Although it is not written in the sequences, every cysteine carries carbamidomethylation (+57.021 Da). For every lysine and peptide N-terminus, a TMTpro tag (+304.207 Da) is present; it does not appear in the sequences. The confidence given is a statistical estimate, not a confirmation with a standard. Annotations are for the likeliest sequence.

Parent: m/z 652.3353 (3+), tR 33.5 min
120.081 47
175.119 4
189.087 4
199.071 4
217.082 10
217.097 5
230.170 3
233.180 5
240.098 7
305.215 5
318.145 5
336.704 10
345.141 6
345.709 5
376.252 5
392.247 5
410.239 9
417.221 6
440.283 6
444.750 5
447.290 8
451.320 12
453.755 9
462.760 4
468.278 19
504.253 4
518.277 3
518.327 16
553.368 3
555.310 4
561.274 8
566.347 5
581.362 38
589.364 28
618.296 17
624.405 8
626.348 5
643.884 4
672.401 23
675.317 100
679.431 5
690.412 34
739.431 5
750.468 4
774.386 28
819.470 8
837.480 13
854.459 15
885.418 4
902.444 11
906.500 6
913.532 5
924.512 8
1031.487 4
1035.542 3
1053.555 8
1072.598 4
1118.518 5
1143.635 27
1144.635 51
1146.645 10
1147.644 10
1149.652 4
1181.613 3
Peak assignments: 175.119 is y1 +R, 417.221 is y5, 504.253 is y6 +S, 561.274 is y7 +G, 618.296 is y8 +G, 675.317 is y9 +G, 774.386 is y10 +V, 902.444 is y11 +Q, 1031.487 is y12 +E, 1118.518 is y13 +S, 376.252 is b1 +A, 447.290 is b2 +A, 518.327 is b3 +A, 589.364 is b4 +A, 690.412 is b5 +T, 837.480 is b6 +F, 924.512 is b7 +S, 1053.555 is b8 +E, 1181.613 is b9 +Q, 885.418 is y11-NH3, 672.401 is b5-H2O, 819.470 is b6-H2O, 906.500 is b7-H2O, 1035.542 is b8-H2O, 189.087 is internal SE-CO, 199.071 is internal SE-H2O, 217.082 is internal SE, 345.141 is internal SEQ, 120.081 is immonium F, 305.215 is intact tag
Suggested sequence: AAAATFSEQVGGGSGGAGR (confidence 99%)
PTMs: only the fixed ones
Backbone bonds with an ion: 15 of 18
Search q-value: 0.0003
Observed mass: 1953.984 Da
Peptide ends: one end was not made by the enzyme

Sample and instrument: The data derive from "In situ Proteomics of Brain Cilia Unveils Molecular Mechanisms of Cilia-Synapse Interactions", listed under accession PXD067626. Species sampled: Mus musculus. Recorded for this sample: extract: streptavidin-enriched biotinylated proteins; fraction: fraction 6. The protease used was trypsin. How were the ions fragmented? By HCD.